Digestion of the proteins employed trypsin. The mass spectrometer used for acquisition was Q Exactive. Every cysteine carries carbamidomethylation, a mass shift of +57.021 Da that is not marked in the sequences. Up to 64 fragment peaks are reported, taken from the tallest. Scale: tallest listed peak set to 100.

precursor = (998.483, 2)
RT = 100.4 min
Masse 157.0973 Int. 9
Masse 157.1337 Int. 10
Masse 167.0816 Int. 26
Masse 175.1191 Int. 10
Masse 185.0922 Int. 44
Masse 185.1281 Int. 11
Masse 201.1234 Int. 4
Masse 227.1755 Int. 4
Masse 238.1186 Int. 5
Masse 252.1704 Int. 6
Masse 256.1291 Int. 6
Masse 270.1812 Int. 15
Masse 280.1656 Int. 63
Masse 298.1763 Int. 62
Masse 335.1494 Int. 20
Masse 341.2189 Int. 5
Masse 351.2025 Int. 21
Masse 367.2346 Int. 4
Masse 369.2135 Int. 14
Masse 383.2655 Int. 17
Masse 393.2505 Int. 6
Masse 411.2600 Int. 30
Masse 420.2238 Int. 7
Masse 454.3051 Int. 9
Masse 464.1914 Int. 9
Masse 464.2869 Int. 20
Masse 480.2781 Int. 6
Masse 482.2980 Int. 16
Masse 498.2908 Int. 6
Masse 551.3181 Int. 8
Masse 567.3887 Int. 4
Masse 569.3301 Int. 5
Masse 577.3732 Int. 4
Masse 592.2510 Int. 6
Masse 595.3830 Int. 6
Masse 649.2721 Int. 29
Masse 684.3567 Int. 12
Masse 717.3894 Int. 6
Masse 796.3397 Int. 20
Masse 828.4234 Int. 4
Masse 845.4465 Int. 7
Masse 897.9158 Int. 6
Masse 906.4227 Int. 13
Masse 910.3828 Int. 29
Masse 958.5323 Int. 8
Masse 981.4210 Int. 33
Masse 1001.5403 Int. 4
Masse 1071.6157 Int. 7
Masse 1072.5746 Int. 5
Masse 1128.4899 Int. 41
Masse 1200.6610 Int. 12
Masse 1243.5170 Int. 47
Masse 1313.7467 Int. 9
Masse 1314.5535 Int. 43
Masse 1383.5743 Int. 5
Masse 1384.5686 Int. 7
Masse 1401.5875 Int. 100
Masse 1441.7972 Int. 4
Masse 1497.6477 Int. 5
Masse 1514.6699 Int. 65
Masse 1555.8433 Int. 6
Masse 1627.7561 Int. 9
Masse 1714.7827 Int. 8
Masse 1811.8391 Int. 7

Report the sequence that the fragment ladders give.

Precursor at m/z 998.483 and 2+, hence neutral mass 1994.951 Da.

Reading the y ions from the C-terminus, with water plus a proton (19.018) as the start:
y1 175.1191: +156.1013 = R
y2 335.1494: +160.0303 = C(+57.02)
y3 464.1914: +129.0420 = E
y4 592.2510: +128.0596 = Q
y5 649.2721: +57.0211 = G
y6 796.3397: +147.0676 = F
y7 910.3828: +114.0431 = N
y8 981.4210: +71.0382 = A
y9 1128.4899: +147.0689 = F
y10 1243.5170: +115.0271 = D
y11 1314.5535: +71.0365 = A
y12 1401.5875: +87.0340 = S
y13 1514.6699: +113.0824 = L/I
y14 1627.7561: +113.0862 = L/I
y15 1714.7827: +87.0266 = S
y16 1811.8391: +97.0564 = P
Interval from the last y ion to the full peptide (MH+): 184.12 = maybe A + L/I; order not shown

b series (read from the N-terminus; start 1.007, a proton):
b2 185.1281: +184.1208 = maybe A + L/I; order not shown
b4 369.2135: +184.0854 = maybe P + S; order not shown
b5 482.2980: +113.0845 = L/I
b6 595.3830: +113.0850 = L/I

Combined: [gap 184.1208]PSLLSADFANFGQECR. These steps give only the mass of each gap. Leu and Ile weigh the same, so both are written L.

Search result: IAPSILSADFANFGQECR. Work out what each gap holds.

184.1208 = IA (calculated 184.121)
The peptide's calculated mass is 1994.952 Da.

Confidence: very strong
What each peak is: 175.1191 = y1 +R, 335.1494 = y2 +C, 464.1914 = y3 +E, 592.2510 = y4 +Q, 649.2721 = y5 +G, 796.3397 = y6 +F, 910.3828 = y7 +N, 981.4210 = y8 +A, 1128.4899 = y9 +F, 1243.5170 = y10 +D, 1314.5535 = y11 +A, 1401.5875 = y12 +S, 1514.6699 = y13 +L, 1627.7561 = y14 +I, 1714.7827 = y15 +S, 1811.8391 = y16 +P, 906.4227 = y16^2, 185.1281 = b2 +IA, 369.2135 = b4 +PS, 482.2980 = b5 +I, 595.3830 = b6 +L, 1383.5743 = y12-18, 1384.5686 = y12-17, 1497.6477 = y13-17, 897.9158 = y16-17^2, 351.2025 = b4-18, 464.2869 = b5-18, 577.3732 = b6-18, 157.1337 = a2, 341.2189 = a4, 454.3051 = a5, 567.3887 = a6, 157.0973 = PS-28 internal, 167.0816 = PS-18 internal, 185.0922 = PS internal, 201.1234 = SI internal, 227.1755 = IL internal, 238.1186 = APS-18 internal, 256.1291 = APS internal, 280.1656 = PSI-18 internal, 298.1763 = PSI internal, 411.2600 = PSIL internal, 498.2908 = PSILS internal, 569.3301 = PSILSA internal